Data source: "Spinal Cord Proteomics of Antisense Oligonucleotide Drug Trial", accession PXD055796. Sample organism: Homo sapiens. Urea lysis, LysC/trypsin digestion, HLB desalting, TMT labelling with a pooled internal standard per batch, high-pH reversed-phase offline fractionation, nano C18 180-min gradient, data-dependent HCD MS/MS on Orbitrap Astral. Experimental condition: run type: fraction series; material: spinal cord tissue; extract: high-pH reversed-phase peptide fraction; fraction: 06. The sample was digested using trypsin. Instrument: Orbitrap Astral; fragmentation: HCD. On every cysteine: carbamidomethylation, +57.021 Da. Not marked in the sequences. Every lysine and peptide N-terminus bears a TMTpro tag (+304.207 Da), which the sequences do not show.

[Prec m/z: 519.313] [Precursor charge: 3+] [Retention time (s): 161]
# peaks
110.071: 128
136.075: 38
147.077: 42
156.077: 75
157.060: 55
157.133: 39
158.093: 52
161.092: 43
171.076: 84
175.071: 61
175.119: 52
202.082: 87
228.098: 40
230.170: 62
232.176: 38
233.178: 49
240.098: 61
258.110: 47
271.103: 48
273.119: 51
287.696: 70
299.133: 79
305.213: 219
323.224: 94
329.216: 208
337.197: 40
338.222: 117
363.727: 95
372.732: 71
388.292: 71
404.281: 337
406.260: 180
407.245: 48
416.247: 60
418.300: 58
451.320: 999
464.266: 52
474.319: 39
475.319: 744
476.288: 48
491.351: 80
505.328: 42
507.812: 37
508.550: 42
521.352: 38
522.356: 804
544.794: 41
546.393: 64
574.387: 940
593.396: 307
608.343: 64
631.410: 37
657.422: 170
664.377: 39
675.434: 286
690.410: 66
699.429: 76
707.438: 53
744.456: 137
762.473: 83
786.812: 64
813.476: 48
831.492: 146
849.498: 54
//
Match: VAVTSSNAAK
How sure: firm
Chemical formula: C55[13C]14H120N14[15N]4O21 | Calculated mass: 1554.9227 Da | Share of listed intensity explained: 68% | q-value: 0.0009 | Species: Homo sapiens | Peptide ends: one end was not made by the enzyme | Order not shown by the fragments: none
Interpreted peaks:
147.08  int SS-CO
157.06  int SS-H2O
175.07  int SS
202.08  int SN
273.12  int SNA
305.21  tag ion
404.28  b(1)
451.32  y(1)
475.32  b(2)
505.33  y(2)-NH3
522.36  y(2)
546.39  a(3)
574.39  b(3)
593.40  y(3)
657.42  b(4)-H2O
675.43  b(4)
690.41  y(4)-NH3
707.44  y(4)
744.46  b(5)-H2O
762.47  b(5)
831.49  b(6)-H2O
849.50  b(6)